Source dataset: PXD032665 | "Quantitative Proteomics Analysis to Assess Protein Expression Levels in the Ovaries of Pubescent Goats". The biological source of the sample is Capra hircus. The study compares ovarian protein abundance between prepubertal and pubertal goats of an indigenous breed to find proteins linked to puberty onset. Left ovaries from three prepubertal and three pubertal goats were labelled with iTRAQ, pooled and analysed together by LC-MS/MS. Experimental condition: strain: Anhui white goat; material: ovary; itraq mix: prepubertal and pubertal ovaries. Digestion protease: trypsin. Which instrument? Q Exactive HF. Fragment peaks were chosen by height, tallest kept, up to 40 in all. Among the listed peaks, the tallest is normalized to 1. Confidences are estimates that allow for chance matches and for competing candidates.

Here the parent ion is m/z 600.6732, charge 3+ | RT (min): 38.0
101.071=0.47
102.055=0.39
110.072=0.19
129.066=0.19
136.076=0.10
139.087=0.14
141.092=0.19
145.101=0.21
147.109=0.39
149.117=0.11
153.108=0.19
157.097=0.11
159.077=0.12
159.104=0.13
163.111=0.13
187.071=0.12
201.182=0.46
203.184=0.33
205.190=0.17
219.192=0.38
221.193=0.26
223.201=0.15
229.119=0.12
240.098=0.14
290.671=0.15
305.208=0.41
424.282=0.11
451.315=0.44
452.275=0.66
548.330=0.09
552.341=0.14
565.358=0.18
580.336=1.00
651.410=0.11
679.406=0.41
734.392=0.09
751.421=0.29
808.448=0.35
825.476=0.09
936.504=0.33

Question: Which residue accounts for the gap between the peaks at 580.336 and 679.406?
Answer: The difference is 99.070, which corresponds to valine (V), residue mass 99.068.

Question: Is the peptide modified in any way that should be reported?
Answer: Yes. Modification list: an iTRAQ 8-plex tag on the N-terminus and an iTRAQ 8-plex tag on K10.

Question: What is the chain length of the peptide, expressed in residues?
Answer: The peptide has 10 residues.

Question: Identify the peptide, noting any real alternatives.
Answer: (+304.21)-FQVEQIGENK(+304.21), high

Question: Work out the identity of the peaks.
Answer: 580.336 [b2]; 452.275 [b1]; 101.071 [imm. Q]; 451.315 [y1]; 679.406 [b3]; 305.208 [intact tag]; 102.055 [imm. E]; 808.448 [b4]; 936.504 [b5]; 751.421 [y4]; 565.358 [y2]; 552.341 [a2]; 159.077 [internal GE-CO]; 187.071 [internal GE]; 229.119 [internal VE]; 651.410 [a3]; 424.282 [a1]; 548.330 [y2-NH3]; 734.392 [y4-NH3]

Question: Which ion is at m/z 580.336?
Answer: The peak at m/z 580.336 is the ion b2, which here means the first 2 residues (FQ), charge 1+.

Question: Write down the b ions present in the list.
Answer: b1, b2, b3, b4 and b5.

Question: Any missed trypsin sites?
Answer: No missed cleavages.